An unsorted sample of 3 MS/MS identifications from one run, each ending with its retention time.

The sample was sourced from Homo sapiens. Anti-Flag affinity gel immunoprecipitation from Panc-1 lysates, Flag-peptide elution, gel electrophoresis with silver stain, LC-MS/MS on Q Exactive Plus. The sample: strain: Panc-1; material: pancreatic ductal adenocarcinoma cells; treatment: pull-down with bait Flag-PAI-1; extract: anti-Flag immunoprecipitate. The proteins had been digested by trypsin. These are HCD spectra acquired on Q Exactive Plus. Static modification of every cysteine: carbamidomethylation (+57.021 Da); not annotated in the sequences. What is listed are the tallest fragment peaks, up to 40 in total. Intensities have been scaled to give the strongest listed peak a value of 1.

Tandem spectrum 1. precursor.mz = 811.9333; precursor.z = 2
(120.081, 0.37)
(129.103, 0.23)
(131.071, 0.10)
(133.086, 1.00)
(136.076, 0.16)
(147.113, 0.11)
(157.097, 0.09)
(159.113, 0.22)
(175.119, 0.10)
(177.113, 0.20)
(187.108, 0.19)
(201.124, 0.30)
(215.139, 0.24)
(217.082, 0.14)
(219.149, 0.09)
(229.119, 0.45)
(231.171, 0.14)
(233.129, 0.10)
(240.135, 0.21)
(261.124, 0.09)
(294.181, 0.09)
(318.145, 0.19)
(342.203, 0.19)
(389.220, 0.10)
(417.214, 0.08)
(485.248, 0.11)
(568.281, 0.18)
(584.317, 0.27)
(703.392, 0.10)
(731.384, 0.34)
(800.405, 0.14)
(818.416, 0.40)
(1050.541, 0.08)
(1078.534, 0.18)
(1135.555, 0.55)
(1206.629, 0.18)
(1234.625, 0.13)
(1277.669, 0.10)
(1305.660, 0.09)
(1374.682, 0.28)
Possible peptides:
* DRNVVFSPYGVASVL	99%
Identified fragments: 1135.555 [b_10]; 818.416 [b_7]; 120.081 [imm(F)]; 731.384 [b_6]; 1374.682 [b_13-18]; 584.317 [b_5]; 129.103 [internal GV-28]; 159.113 [internal SV-28]; 187.108 [internal SV]; 318.145 [internal PYG]; 568.281 [b_10^2]; 1078.534 [b_9]; 1206.629 [a_11]; 136.076 [imm(Y)]; 231.171 [y_2]; 800.405 [b_7-18]; 1234.625 [b_11]; 485.248 [b_4]; 233.129 [internal PY-28]; 1277.669 [a_12]; 703.392 [a_6]; 157.097 [internal GV]; 261.124 [internal PY]; 1305.660 [b_12]; 417.214 [internal PYGV]; 1050.541 [a_9]
Eluted at 32.5 min

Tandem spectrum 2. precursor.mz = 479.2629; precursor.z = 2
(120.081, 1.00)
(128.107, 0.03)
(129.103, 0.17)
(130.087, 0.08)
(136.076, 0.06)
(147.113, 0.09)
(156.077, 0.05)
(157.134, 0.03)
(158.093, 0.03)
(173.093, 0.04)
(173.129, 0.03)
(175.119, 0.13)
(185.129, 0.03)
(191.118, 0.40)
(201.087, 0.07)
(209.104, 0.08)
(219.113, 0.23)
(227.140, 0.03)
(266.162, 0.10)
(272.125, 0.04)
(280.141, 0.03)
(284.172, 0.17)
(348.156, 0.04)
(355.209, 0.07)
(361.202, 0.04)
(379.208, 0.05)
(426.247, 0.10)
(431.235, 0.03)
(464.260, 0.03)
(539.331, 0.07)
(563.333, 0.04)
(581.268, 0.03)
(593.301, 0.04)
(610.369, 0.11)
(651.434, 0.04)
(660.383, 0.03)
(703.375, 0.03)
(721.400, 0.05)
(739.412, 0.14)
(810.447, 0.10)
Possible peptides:
* FAEALAAHK	99%
Identified fragments: 120.081 [imm(F)]; 191.118 [a_2]; 219.113 [b_2]; 284.172 [y_2]; 129.103 [y_1-18]; 739.412 [y_7]; 610.369 [y_6]; 266.162 [y_2-18]; 810.447 [y_8]; 426.247 [y_4]; 147.113 [y_1]; 209.104 [internal AH]; 130.087 [y_1-17]; 355.209 [y_3]; 201.087 [internal AE]; 539.331 [y_5]; 721.400 [y_7-18]; 348.156 [b_3]; 173.093 [internal AE-28]; 272.125 [internal AEA]; 361.202 [y_7-18^2]; 157.134 [internal AL-28]; 185.129 [internal AL]; 280.141 [internal AAH]
Eluted at 14.4 min

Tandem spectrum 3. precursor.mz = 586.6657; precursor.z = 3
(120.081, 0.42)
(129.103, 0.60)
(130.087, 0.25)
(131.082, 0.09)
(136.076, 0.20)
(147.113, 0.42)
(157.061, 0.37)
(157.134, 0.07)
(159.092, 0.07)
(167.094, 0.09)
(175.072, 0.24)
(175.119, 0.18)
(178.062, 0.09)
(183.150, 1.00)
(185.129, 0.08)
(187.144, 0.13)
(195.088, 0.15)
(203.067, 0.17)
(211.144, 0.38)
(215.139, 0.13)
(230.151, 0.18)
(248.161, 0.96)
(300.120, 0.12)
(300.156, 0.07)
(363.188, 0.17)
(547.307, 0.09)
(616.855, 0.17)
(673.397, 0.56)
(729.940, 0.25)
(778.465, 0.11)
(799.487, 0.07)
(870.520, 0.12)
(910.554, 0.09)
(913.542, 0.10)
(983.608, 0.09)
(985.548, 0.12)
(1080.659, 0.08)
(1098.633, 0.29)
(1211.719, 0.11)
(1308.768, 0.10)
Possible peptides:
* SDPILYRPVAVALDTK	99%
Identified fragments: 183.150 [internal PI-28]; 248.161 [y_2]; 129.103 [y_1-18]; 673.397 [y_12^2]; 147.113 [y_1]; 211.144 [internal PI]; 729.940 [y_13^2]; 130.087 [y_1-17]; 175.072 [a_2]; 136.076 [imm(Y)]; 230.151 [y_2-18]; 203.067 [b_2]; 363.188 [y_3]; 616.855 [y_11^2]; 300.120 [b_3]; 778.465 [y_14^2]; 913.542 [y_9]; 547.307 [y_5]; 185.129 [internal AL]; 157.134 [internal AL-28]; 300.156 [internal ALD]
Eluted at 23.5 min